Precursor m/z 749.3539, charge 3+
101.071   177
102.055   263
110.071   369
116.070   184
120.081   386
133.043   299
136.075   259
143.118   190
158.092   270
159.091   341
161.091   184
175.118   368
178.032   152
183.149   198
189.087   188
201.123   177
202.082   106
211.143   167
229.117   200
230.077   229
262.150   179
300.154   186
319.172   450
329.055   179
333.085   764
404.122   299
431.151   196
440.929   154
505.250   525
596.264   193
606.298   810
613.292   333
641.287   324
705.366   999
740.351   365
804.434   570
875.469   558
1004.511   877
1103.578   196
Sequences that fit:
1. (+57.02)-GDSGGPLVC(+57.02)GDAVEAVVTWGSR [favoured]
Precursor neutral mass: 2245.040 Da
Explained peaks:
E immonium	102.06
C(cam) immonium	133.04
y1-NH3	158.09
W immonium	159.09
y1	175.12
int PL-CO	183.15
int VT	201.12
a2	202.08
int PL	211.14
int VE	229.12
b2	230.08
y2	262.15
int AVE	300.15
y3	319.17
int C(+57.02)GD	333.09
int C(+57.02)GDA	404.12
b5	431.15
y4	505.25
y5	606.30
a7	613.29
b7	641.29
y6	705.37
b8	740.35
y7	804.43
y8	875.47
y9	1004.51
y10	1103.58

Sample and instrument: organism=Rattus norvegicus. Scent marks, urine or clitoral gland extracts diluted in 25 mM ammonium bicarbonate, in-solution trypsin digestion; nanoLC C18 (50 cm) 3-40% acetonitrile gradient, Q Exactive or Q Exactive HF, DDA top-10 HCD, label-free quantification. Recorded for this sample: method: nanoLC-MS/MS, data-dependent acquisition, label-free. Digestion: trypsin.